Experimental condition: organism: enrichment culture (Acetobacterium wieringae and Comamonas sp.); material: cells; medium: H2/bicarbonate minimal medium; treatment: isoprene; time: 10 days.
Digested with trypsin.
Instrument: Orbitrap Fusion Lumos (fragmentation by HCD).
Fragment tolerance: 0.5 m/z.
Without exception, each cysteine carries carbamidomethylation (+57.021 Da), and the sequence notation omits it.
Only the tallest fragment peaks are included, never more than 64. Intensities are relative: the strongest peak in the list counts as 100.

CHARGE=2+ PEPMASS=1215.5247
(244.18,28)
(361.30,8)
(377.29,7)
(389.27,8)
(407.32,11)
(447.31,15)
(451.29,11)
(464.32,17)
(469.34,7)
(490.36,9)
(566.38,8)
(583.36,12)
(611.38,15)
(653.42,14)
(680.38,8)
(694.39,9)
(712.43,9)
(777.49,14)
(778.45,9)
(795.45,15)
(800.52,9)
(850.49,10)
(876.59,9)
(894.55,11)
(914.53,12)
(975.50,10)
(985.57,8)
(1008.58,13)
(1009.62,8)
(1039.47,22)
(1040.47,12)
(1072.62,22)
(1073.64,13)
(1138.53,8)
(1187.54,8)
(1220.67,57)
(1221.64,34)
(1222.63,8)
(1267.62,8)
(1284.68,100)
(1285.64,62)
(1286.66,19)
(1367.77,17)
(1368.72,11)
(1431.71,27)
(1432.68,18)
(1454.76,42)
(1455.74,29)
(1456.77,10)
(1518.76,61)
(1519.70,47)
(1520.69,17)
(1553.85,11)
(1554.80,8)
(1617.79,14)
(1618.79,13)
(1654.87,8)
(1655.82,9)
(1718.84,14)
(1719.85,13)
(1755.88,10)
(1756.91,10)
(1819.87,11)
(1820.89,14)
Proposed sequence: DQYGFTTVSFPDSANM(+15.99)YEDVK - 99%
Mods: oxidation on M16 | Calculated mass: 2429.0369 Da | Matched intensity: 59% | Bonds covered: 17 of 20 | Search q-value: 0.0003 | Measured neutral mass: 2429.035 Da
Annotation:
244.18 → b2+
361.30 → y3+
389.27 → b3-H2O+
407.32 → b3+
447.31 → b4-NH3+
464.32 → b4+
490.36 → y4+
583.36 → a5+
611.38 → b5+
653.42 → y5+
694.39 → b6-H2O+
712.43 → b6+
795.45 → b7-H2O+
800.52 → y6+
894.55 → b8-H2O+
914.53 → y7+
985.57 → y8+
1072.62 → y9+
1073.64 → y9+ isotope
1187.54 → y10+
1267.62 → y11-NH3+
1284.68 → y11+
1285.64 → y11+ isotope
1431.71 → y12+
1432.68 → y12+ isotope
1518.76 → y13+
1519.70 → y13+ isotope
1617.79 → y14+
1618.79 → y14+ isotope
1718.84 → y15+
1719.85 → y15+ isotope
1819.87 → y16+
1820.89 → y16+ isotope